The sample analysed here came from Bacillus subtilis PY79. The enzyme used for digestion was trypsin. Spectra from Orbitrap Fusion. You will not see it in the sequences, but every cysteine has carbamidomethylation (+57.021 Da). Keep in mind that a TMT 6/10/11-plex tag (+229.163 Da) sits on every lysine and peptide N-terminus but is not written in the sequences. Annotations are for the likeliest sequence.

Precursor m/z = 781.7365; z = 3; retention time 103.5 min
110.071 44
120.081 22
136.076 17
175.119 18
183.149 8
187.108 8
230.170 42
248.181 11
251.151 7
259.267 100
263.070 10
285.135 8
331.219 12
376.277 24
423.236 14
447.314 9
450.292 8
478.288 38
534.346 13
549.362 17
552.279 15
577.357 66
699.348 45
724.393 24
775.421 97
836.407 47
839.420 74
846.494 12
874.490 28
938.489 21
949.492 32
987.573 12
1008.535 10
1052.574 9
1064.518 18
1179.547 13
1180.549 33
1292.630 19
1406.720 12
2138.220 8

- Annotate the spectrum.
  y1 +R 175.119
y3 +TF 423.236
y4 +E 552.279
y5 +F 699.348
y6 +H 836.407
y7 +L 949.492
y8 +D 1064.518
y9 +D 1179.547
y10 +I 1292.630
b1 +T 331.219
b2 +F 478.288
b3 +V 577.357
b4 +M(ox) 724.393
b5 +D 839.420
b6 +V 938.489
b5-CH4SO 775.421
b6-CH4SO 874.490
b7-CH4SO 987.573
a2 450.292
a3 549.362
internal-LH 251.151
internal-M(ox)D 263.070
internal-HF 285.135
imm. H 110.071
imm. F 120.081
cleaved tag 230.170

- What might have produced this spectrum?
  TFVM(ox)DVLIDDLHFETFR (0.99)

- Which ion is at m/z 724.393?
  You are looking at b4 at m/z 724.393, which corresponds to the first 4 residues (TFVM), charge 1+.

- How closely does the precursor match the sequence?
  The computed m/z is 781.7346; the error is therefore +2.4 ppm.